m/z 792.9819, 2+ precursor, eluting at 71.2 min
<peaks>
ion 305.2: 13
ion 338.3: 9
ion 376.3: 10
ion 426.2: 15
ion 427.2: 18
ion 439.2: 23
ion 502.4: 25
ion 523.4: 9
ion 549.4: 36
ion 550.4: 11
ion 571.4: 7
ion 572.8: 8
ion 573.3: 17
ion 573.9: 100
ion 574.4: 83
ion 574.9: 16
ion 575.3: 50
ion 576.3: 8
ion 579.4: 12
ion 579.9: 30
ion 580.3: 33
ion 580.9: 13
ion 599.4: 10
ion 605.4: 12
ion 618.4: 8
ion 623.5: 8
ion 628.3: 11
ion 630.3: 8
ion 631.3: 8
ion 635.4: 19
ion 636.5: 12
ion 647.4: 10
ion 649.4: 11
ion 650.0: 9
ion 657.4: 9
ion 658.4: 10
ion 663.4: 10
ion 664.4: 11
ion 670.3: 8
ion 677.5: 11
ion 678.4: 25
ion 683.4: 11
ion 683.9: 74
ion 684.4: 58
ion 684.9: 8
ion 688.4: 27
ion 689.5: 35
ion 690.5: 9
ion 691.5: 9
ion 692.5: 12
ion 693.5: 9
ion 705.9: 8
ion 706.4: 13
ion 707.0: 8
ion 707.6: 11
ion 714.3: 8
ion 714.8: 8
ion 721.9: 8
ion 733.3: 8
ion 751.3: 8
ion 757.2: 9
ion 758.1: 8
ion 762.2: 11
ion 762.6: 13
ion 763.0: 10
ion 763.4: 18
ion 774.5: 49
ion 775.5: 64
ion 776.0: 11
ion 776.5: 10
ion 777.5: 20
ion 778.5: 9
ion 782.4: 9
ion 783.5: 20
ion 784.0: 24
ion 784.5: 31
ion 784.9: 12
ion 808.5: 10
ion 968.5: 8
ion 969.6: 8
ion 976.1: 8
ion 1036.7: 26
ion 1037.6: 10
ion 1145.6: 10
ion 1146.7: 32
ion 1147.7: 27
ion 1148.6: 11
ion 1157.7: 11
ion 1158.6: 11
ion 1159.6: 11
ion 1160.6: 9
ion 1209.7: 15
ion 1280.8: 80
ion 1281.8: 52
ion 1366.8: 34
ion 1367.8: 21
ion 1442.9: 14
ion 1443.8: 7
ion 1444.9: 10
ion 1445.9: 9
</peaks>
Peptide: (+304.21)-AK(+304.21)VEFNIR (good, 90%)
Modified residues: an iTRAQ 8-plex tag on the N-terminus and an iTRAQ 8-plex tag on K2; Calculated monoisotopic mass: 1583.9609 Da; Mass error: -7.3 ppm; Explained intensity: 19%; Taxon: Rattus norvegicus; Neutral mass: 1583.949 Da
Peak labels: 549.4 [y4], 678.4 [y5], 777.5 [y6], 1209.7 [y7], 605.4 [y7^2+], 376.3 [b1], 808.5 [b2], 1036.7 [b4], 1280.8 [b6-NH3], 784.5 [prec-H2O^2+], 550.4 [y4 isotope], 778.5 [y6 isotope], 1037.6 [b4 isotope], 1281.8 [b6-NH3 isotope]

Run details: Species: Rattus norvegicus. Affinity purification of Flag-tagged MEF2A from primary neonatal rat cardiomyocytes was used to define the MEF2A interactome. Experimental condition: strain: Sprague Dawley; material: primary neonatal cardiomyocytes; treatment: anti-Flag immunoprecipitation; medium: DMEM/F12 with 10% fetal bovine serum; mixed conditions: 3 Flag-MEF2A transfected and 3 non-transfected control IPs. Cleaved with trypsin. These are CID spectra acquired on Orbitrap Fusion. Expect fragment mass errors of up to 0.5 m/z.